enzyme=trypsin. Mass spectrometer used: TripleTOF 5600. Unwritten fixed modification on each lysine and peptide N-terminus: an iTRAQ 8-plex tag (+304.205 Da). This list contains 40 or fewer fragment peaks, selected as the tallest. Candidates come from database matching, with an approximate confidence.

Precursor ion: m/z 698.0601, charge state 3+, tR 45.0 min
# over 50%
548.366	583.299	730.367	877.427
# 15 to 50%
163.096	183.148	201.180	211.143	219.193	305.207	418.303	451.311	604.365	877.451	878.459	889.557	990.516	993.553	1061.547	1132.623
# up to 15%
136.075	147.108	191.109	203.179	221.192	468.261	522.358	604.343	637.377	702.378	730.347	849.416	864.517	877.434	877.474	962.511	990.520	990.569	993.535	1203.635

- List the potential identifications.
  1. YDFFIAAAPLMPK (99%)

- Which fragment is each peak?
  [(548.366, "y2"), (583.299, "b2"), (730.367, "b3"), (451.311, "y1"), (1061.547, "b6"), (889.557, "y5"), (136.075, "imm. Y"), (990.520, "b5"), (877.434, "b4"), (1203.635, "b8"), (702.378, "a3")]